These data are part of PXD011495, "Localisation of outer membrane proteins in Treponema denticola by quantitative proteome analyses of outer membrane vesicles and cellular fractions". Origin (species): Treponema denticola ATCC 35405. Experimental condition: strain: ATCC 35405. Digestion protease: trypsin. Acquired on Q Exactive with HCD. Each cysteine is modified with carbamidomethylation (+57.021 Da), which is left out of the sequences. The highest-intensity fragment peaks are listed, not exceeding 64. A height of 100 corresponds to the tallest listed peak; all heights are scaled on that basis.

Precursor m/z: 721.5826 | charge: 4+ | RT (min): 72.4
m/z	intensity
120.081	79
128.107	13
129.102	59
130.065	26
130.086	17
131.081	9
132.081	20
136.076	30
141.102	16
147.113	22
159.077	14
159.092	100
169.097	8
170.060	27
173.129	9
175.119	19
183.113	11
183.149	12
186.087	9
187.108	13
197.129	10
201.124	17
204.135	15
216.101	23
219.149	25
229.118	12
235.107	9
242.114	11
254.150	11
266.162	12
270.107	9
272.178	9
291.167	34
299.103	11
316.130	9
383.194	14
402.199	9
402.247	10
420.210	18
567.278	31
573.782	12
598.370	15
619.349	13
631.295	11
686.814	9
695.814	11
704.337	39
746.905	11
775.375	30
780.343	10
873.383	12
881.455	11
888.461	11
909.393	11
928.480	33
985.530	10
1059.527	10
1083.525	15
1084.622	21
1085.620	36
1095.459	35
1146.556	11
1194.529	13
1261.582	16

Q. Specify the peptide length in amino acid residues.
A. Peptide length = 26 residues.

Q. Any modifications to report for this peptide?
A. Modifications to report: none.

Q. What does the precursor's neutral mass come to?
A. Taking the proton mass 1.00728 off the m/z and then multiplying by 4 gives 2882.301 Da.

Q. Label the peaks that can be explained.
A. y1 147.113, y2 204.135, y3 291.167, y4 420.210, y5 567.278, y6 704.337, y7 775.375, y8 888.461, y10 1059.527, y11 1146.556, y11²⁺ 573.782, y12 1261.582, y12²⁺ 631.295, y13²⁺ 695.814, b2 159.077, b8 909.393, b10 1095.459, b11 1194.529, y1-H2O 129.102, y1-NH3 130.086, y2-NH3 187.108, y4-H2O 402.199, y13-H2O²⁺ 686.814, y14-NH3²⁺ 780.343, b3-H2O 242.114, a2 131.081, internal YA 235.107, internal WE 316.130, imm. F 120.081, imm. Y 136.076, imm. W 159.092

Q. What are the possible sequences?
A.
1) ASTENDKYADVIWEDSGNLAHFESGK [99%]